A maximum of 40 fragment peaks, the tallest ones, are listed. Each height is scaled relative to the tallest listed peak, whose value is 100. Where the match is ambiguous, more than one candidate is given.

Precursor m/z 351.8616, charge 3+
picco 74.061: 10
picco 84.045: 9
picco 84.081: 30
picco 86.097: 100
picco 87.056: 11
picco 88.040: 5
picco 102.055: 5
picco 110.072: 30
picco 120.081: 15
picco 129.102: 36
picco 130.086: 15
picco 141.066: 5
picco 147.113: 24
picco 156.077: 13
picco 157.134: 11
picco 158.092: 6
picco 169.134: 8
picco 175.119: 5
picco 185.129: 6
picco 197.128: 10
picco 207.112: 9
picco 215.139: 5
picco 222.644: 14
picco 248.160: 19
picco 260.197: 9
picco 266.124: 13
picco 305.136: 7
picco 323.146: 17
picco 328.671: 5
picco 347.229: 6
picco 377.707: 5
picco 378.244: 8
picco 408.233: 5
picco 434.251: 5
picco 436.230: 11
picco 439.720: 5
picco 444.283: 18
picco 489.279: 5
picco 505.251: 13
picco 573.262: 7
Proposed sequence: HQGLSSPVTK
P(correct): 0.99
Mods: none
Formula: C45H76N14O15
Theoretical neutral mass: 1052.5615 Da
Precursor mass error: +1.4 ppm
Intensity explained: 73%
Backbone bonds with an ion: 7 of 9
Precursor neutral mass: 1052.563 Da
Cleavage: one end was not made by the enzyme
Fragment assignments: 86.097 L/I immonium, 129.102 y(1)-H2O, 110.072 H immonium, 84.081 K-NH3 immonium, 147.113 y(1), 248.160 y(2), 444.283 y(4), 323.146 b(3), 130.086 y(1)-NH3, 222.644 y(4)++, 505.251 b(5)-H2O, 266.124 b(2), 436.230 b(4), 197.128 int. PV, 74.061 y(1)++, 84.045 Q-NH3 immonium, 169.134 int. PV-CO, 305.136 b(3)-H2O, 347.229 y(3), 408.233 a(4)

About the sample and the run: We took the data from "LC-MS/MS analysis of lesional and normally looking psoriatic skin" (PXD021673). The material is from Homo sapiens. Experimental condition: material: healthy skin; clinical group: healthy volunteer. The digestion used trypsin. Fragmentation: HCD; instrument: Q Exactive.